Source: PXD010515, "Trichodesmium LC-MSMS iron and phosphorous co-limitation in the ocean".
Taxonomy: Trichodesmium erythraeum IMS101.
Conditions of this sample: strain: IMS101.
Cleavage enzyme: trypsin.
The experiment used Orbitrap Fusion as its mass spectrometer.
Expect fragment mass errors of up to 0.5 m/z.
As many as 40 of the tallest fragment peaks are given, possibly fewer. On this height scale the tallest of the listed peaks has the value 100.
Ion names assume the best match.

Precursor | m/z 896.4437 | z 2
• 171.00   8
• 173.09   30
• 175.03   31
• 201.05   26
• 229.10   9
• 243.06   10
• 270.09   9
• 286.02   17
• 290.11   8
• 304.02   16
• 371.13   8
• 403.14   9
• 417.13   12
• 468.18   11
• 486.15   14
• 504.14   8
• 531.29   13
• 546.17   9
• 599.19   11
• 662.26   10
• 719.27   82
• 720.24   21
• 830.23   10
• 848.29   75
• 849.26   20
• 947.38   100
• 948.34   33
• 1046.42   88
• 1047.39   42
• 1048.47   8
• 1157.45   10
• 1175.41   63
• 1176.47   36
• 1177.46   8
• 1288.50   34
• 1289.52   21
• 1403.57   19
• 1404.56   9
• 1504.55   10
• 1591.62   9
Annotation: {"173.09": "a2", "175.03": "y1", "201.05": "b2", "270.09": "b3-H2O", "290.11": "y2", "371.13": "b4-H2O", "403.14": "y3", "486.15": "b5-H2O", "504.14": "b5", "531.29": "y4", "599.19": "b6-H2O", "662.26": "y5", "719.27": "y6", "720.24": "y6 iso1", "830.23": "y7-H2O", "848.29": "y7", "849.26": "y7 iso1", "947.38": "y8", "948.34": "y8 iso1", "1046.42": "y9", "1047.39": "y9 iso1", "1157.45": "y10-H2O", "1175.41": "y10", "1176.47": "y10 iso1", "1288.50": "y11", "1289.52": "y11 iso1", "1403.57": "y12", "1404.56": "y12 iso1", "1504.55": "y13", "1591.62": "y14"}
ID: SLSTDLEVVEGMQIDR
Match confidence: 99%
Chemical formula: C74H126N20O29S; Monoisotopic mass: 1790.8720 Da; Error: +0.5 ppm; Intensity explained: 89%; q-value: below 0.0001; From protein: Chaperonin GroEL 1 (groEL1, Q119S1); Organism: Trichodesmium erythraeum; Neutral mass: 1790.873 Da; Order not shown by the fragments: S1-L2